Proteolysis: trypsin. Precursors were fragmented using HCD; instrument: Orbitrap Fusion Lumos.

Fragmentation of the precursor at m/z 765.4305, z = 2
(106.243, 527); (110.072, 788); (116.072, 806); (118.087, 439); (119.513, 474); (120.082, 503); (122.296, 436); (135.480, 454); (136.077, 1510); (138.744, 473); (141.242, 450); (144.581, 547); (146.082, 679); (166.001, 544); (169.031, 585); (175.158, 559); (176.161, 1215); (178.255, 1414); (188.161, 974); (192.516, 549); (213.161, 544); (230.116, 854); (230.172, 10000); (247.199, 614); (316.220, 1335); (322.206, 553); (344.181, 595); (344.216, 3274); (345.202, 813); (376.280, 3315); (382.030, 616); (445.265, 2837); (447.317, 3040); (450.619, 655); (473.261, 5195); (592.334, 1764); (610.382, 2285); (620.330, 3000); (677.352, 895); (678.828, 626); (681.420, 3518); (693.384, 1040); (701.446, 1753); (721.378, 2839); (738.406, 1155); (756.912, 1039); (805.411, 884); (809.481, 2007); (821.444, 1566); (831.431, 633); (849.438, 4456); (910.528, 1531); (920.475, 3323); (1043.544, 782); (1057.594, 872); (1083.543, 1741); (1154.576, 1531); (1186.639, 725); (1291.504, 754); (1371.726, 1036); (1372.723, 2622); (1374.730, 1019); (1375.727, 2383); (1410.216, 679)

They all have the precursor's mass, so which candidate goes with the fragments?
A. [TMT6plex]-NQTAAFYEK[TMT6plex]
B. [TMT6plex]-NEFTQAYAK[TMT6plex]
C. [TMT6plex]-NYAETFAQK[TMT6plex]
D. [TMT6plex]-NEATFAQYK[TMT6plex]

B fits best. Counting the matched b and y ions gives 4 for A, 16 for B, 4 for C and 6 for D.

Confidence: 0.99
Peak annotations: 120.082 = Imm-F | 136.077 = Imm-Y | 230.116 = internal TQ | 230.172 = whole tag | 316.220 = a1 | 344.216 = b1 | 376.280 = y1 | 445.265 = a2 | 447.317 = y2 | 473.261 = b2 | 592.334 = a3 | 610.382 = y3 | 620.330 = b3 | 681.420 = y4 | 693.384 = a4 | 721.378 = b4 | 756.912 = prec-NH3++ | 809.481 = y5 | 821.444 = a5 | 831.431 = b5-H2O | 849.438 = b5 | 910.528 = y6 | 920.475 = b6 | 1057.594 = y7 | 1083.543 = b7 | 1154.576 = b8 | 1186.639 = y8